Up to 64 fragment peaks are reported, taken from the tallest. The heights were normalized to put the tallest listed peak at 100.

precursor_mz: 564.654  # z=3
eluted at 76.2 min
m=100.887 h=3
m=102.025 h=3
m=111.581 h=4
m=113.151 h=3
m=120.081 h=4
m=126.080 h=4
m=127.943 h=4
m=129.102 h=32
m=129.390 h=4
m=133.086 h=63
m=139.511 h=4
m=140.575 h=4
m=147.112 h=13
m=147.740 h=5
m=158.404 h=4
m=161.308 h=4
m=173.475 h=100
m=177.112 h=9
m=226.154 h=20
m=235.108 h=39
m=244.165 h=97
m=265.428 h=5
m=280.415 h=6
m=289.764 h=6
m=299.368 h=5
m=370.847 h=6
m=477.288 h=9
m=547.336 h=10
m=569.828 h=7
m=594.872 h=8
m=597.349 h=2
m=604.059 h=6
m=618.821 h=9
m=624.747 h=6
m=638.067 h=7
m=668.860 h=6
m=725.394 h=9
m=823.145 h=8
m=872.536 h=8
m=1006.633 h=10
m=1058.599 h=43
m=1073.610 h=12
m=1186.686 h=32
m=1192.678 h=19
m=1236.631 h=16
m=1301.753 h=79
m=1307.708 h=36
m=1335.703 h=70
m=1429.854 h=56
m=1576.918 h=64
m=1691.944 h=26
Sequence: DFKDALARVYGVIPK
Reliability: very high
PTMs: none; Chemical formula: C79H126N20O21; Calculated mass: 1690.9406 Da; Intensity explained: 57%; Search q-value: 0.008; Measured neutral mass: 1690.940 Da; Order not shown by the fragments: D4-G11
Peak labels: 120.081 (F immonium), 129.102 (y1-H2O), 147.112 (y1), 226.154 (y2-H2O), 235.108 (a2), 244.165 (y2), 477.288 (y13+++), 618.821 (b11++), 1236.631 (b11), 1301.753 (y12), 1307.708 (a12), 1335.703 (b12), 1429.854 (y13), 1576.918 (y14), 1691.944 (precursor)

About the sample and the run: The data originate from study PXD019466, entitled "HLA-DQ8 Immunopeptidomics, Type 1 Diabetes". Sample origin: Homo sapiens. Cells lysed, HLA-DQ purified with anti-DQ antibody (SPV-L3), peptides eluted with acetic acid, RP-HPLC fractionated, concatenated fractions analysed by nanoLC on Orbitrap Fusion, data-dependent acquisition. Conditions of this sample: material: B lymphoblastoid cells (EBV-transformed), HLA-DQ8 immunopurified peptides; extract: anti-HLA-DQ immunoaffinity, acid elution. Take into account that no protease digestion was applied to these peptides. Instrument for these spectra: Orbitrap Fusion.